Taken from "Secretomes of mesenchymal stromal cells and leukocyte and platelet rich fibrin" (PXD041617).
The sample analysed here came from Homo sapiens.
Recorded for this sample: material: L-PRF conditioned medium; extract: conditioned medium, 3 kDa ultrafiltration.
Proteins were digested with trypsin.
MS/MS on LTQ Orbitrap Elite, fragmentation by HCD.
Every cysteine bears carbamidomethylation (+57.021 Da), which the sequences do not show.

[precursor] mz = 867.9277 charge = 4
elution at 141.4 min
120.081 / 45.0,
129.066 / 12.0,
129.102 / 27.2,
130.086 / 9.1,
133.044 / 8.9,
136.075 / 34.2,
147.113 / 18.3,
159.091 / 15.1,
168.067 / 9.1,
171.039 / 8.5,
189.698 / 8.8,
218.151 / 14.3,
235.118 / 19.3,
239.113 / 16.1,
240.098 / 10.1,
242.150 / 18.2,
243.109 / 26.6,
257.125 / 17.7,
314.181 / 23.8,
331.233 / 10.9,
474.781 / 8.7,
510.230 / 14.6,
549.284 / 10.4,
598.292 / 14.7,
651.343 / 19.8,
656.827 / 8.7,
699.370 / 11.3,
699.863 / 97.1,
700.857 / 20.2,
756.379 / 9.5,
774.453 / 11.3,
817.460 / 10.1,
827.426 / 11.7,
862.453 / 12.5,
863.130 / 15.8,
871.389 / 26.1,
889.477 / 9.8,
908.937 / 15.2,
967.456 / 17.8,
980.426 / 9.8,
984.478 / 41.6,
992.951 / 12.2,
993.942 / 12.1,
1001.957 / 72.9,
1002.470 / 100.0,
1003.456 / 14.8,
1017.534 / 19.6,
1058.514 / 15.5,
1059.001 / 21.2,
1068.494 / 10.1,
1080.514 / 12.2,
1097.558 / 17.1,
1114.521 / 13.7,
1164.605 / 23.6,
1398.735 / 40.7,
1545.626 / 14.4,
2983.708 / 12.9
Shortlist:
- AGNVGQASGELLQQIGESDTDPHFQDALMQLAK, probability 99%
Modifications: none | Molecular formula: C147H234N42O53S | Cleavages seen: 18 of 32 | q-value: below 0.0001 | Organism: Homo sapiens | Residues the ladder does not order: A1-G2, V4-A7, S8-E10, G16-E17, S18-D21, A27-Q30
Ions assigned:
* 120.081 = Imm-F
* 129.066 = b(2)
* 129.102 = y(1)-H2O
* 130.086 = y(1)-NH3
* 147.113 = y(1)
* 218.151 = y(2)
* 235.118 = internal-PH
* 242.150 = internal-LQ
* 243.109 = b(3)
* 257.125 = internal-QQ
* 331.233 = y(3)
* 510.230 = b(6)-NH3
* 598.292 = b(7)
* 651.343 = y(11)^2
* 699.863 = y(12)^2
* 774.453 = y(7)
* 871.389 = b(10)
* 889.477 = y(8)
* 908.937 = y(16)^2
* 967.456 = b(11)-NH3
* 984.478 = b(11)
* 992.951 = y(18)-H2O^2
* 1001.957 = y(18)^2
* 1017.534 = y(9)
* 1058.514 = y(19)^2
* 1080.514 = b(12)-NH3
* 1097.558 = b(12)
* 1164.605 = y(10)
* 1398.735 = y(12)